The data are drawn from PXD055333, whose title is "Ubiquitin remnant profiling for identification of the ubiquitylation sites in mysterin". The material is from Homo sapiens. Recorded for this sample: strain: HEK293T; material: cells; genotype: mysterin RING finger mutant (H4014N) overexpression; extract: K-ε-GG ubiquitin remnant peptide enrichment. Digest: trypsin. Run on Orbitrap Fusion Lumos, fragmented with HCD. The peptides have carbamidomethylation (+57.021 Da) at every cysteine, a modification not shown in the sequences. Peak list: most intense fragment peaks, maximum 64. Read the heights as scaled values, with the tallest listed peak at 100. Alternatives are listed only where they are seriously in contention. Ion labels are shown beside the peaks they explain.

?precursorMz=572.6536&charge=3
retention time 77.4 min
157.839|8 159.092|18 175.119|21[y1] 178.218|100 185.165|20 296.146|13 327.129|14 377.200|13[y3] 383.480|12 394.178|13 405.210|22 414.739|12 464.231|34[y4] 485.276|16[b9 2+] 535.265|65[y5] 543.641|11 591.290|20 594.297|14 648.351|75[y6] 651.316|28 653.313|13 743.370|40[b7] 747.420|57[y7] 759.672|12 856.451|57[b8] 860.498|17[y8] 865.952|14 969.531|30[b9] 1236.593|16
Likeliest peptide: K[GG]TPSASGLLVLASAMR
Confidence in the match: confident, 99%
Molecular formula: C73H130N22O23S
Explained intensity: 54%
Bonds covered: 8 of 15
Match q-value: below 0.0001
Neutral mass: 1714.939 Da